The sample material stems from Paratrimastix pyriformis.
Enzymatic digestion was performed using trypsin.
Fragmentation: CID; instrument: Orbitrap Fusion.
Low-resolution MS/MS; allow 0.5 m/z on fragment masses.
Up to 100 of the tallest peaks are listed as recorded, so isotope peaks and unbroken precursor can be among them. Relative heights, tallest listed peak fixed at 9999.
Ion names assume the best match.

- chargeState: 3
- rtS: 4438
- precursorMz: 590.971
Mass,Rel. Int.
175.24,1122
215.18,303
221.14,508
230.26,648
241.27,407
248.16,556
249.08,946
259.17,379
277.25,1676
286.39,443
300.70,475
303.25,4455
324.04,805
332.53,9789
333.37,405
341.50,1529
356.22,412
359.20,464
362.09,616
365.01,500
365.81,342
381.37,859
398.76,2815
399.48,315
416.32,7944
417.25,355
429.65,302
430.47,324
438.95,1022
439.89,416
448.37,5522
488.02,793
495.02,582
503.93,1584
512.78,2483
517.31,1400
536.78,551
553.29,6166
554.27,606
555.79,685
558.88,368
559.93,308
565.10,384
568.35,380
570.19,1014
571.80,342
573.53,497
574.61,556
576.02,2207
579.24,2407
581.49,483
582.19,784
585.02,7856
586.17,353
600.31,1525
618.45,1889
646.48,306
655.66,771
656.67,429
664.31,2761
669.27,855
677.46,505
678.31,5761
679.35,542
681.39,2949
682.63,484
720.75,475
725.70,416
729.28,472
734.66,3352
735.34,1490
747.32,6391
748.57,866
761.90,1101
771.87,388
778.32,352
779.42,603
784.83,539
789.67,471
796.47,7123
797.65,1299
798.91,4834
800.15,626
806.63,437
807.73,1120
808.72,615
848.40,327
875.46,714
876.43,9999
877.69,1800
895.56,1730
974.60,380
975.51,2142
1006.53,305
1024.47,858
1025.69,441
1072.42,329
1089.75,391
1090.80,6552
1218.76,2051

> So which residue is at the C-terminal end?
Arginine, written R.

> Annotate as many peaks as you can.
175.24: y1, 303.25: y2, 553.29: y4, 277.25: y4^2+, 681.39: y5, 341.50: y5^2+, 796.47: y6, 398.76: y6^2+, 895.56: y7, 448.37: y7^2+, 1024.47: y8, 512.78: y8^2+, 517.31: b2, 618.45: b3, 747.32: b4, 876.43: b5, 438.95: b5^2+, 975.51: b6, 1218.76: b8, 734.66: b10^2+, 798.91: b11^2+, 664.31: y5-NH3, 1006.53: y8-H2O, 503.93: y8-H2O^2+, 600.31: b3-H2O, 416.32: y3 or b1, 678.31: y11^2+ or b9^2+, 585.02: precursor-H2O^3+, 554.27: y4 isotope, 797.65: y6 isotope

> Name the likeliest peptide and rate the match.
#1 [TMT6plex]-WTTEEVDQHLQR	almost certain, 99%

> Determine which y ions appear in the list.
y1, y2, y4, y5, y6, y7 and y8.

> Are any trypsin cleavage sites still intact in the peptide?
The peptide contains none.

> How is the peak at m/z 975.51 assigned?
m/z 975.51 is b6: the first 6 residues (WTTEEV), charge 1+.